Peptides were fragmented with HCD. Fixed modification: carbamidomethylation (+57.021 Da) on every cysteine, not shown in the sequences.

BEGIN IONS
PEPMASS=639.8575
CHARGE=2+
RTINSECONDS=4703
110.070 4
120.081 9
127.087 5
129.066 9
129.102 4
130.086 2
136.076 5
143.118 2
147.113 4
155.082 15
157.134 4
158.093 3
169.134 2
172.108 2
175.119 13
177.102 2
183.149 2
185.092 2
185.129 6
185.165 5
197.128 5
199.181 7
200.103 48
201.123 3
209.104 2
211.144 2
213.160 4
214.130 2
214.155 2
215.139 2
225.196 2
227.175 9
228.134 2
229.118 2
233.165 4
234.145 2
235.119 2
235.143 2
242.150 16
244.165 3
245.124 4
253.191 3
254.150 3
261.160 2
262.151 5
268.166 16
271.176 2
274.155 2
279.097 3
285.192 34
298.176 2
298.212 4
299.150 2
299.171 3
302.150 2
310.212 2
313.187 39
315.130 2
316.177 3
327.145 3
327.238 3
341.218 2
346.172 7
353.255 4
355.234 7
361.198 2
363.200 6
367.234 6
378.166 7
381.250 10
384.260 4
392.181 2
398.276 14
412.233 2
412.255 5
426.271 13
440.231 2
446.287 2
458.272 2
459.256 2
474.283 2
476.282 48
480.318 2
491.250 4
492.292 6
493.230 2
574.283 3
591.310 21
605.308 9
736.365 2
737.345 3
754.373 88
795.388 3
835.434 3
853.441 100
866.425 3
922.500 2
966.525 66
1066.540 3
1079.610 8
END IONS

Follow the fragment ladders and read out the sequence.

The neutral mass of the precursor (m/z 639.8575, 2+) is 1277.700 Da.

y-ion ladder, read starting at the C-terminus, from H2O plus a proton (19.018):
y1 175.119: +156.101 = R
y2 262.151: +87.032 = S
y3 363.200: +101.049 = T
y4 476.282: +113.082 = L/I
y5 591.310: +115.028 = D
y6 754.373: +163.063 = Y
y7 853.441: +99.068 = V
y8 966.525: +113.084 = L/I
y9 1079.610: +113.085 = L/I
The gap from the last y ion to the whole peptide (MH+) is 199.10, which corresponds to possibly A + Q

b ions: N-terminus first, starting mass one proton (1.007):
b(n) 129.066: +128.059 = possibly Q, or A + G
b(n) 200.103: +71.037 = A
b(n) 313.187: +113.084 = L/I
b(n) 426.271: +113.084 = L/I

That gives {128.059}ALLVYDLTSR; these steps do not settle the rest. Mass does not tell L from I, so L stands for either.

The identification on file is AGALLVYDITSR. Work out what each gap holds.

128.059 Da is AG, whose residues add up to 128.059.
The peptide's calculated mass is 1277.698 Da.

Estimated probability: 99%
Fragment matches: 853.441 -> y7; 754.373 -> y6; 966.525 -> y8; 200.103 -> b3; 476.282 -> y4; 313.187 -> b4; 285.192 -> a4; 591.310 -> y5; 242.150 -> internal GAL; 398.276 -> a5; 426.271 -> b5; 175.119 -> y1; 129.066 -> b2; 227.175 -> internal LL; 1079.610 -> y9; 378.166 -> internal VYD; 346.172 -> y3-NH3; 355.234 -> internal GALL; 199.181 -> internal LL-CO; 363.200 -> y3; 185.129 -> internal AL; 197.128 -> internal IT-H2O; 185.165 -> internal LV-CO; 136.076 -> immonium Y; 262.151 -> y2; 245.124 -> y2-NH3; 157.134 -> internal AL-CO; 491.250 -> internal LVYD; 298.212 -> internal ALL; 213.160 -> internal LV; 201.123 -> internal DI-CO; 279.097 -> internal YD; 574.283 -> y5-NH3; 835.434 -> y7-H2O; 737.345 -> y6-NH3; 158.093 -> y1-NH3; 215.139 -> internal IT; 172.108 -> a3; 493.230 -> internal YDIT; 229.118 -> internal DI; 458.272 -> y4-H2O; 392.181 -> internal YDI; 459.256 -> y4-NH3; 736.365 -> y6-H2O